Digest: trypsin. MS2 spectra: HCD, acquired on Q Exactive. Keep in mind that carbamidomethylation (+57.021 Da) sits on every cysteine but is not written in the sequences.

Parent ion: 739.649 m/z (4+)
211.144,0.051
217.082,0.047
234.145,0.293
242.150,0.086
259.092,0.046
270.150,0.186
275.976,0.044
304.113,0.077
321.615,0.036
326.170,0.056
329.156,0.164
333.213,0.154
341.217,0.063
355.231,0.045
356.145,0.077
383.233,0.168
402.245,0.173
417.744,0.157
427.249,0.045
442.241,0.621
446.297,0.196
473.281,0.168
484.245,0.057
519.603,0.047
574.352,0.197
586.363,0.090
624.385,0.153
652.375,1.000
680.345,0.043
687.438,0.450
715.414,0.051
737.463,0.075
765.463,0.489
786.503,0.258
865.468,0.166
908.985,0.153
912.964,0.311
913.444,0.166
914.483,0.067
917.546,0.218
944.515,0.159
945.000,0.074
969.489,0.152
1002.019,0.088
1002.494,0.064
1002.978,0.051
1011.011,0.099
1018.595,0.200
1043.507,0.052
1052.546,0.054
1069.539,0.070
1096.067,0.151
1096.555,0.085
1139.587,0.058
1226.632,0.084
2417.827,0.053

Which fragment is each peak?
y2 +SK at 234.145, y3 +V at 333.213, y4 +L at 446.297, y5 +Q at 574.352, y6 +I at 687.438, y7 +V at 786.503, y8 +M at 917.546, y9 +T at 1018.595, y15++ at 865.468, y16++ +S at 908.985, y17++ +A at 944.515, y18++ +D at 1002.019, y19++ +T at 1052.546, y20++ +S at 1096.067, b3 +RGD at 329.156, b4 +I at 442.241, b5++ +P at 270.150, b6 +L at 652.375, b7 +I at 765.463, b7++ at 383.233, b11 at 1139.587, b12 +S at 1226.632, b17++ at 912.964, b18++ +I at 969.489, b19+++ +T at 680.345, b8-H2O++ at 417.744, b19-H2O++ at 1011.011, a6 at 624.385, a7 at 737.463, internal IP at 211.144, internal TD at 217.082, internal IQ at 242.150, internal EE at 259.092, internal STD at 304.113, internal DIP at 326.170, internal VIQ at 341.217, internal IQL at 355.231, internal PEE at 356.145

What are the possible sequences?
#1 RGDIPLISTDASPEEKDITMVIQLVSK: 99%

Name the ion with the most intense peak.
m/z 652.375 is assigned as b6, that is, the first 6 residues (RGDIPL), charge 1+.

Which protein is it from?
Prolyl 4-hydroxylase alpha subunit domain-containing protein (TRIADDRAFT_64015, B3RZJ9, Trichoplax adhaerens), residues 162 to 188.

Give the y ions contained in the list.
y2, y3, y4, y5, y6, y7, y8, y9, y15, y16, y17, y18, y19 and y20.

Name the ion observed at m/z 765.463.
The peak at m/z 765.463 belongs to b7, i.e. the first 7 residues (RGDIPLI), charge 1+.